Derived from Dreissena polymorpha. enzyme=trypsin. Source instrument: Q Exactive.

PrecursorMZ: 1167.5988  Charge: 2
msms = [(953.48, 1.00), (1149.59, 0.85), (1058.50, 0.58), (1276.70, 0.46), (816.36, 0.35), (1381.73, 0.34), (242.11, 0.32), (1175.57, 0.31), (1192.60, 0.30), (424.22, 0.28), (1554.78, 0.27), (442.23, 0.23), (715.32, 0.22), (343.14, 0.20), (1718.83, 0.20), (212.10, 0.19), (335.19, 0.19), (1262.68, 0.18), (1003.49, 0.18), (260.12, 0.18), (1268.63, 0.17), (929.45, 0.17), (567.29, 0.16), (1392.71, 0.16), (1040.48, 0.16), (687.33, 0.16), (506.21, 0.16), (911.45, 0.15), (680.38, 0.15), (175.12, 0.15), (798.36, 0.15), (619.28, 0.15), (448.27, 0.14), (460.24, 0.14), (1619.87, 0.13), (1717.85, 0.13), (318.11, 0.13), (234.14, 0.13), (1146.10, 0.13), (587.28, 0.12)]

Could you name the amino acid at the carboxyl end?
Lysine [K].

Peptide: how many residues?
Peptide length = 20 residues.

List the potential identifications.
GMEFLHTLEPLIPNMYLTSK (very high)

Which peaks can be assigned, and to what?
234.14 -> y2; 335.19 -> y3; 448.27 -> y4; 953.48 -> y8; 1276.70 -> y11; 1619.87 -> y14; 318.11 -> b3; 715.32 -> b6; 816.36 -> b7; 929.45 -> b8; 1058.50 -> b9; 1268.63 -> b11; 1381.73 -> b12; 798.36 -> b7-H2O; 911.45 -> b8-H2O; 1040.48 -> b9-H2O; 687.33 -> a6; 212.10 -> internal-PN; 343.14 -> internal-PNM; 506.21 -> internal-PNMY

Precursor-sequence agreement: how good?
With a calculated m/z of 1167.5973, the error comes to +1.3 ppm.

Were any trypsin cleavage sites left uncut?
Zero missed sites.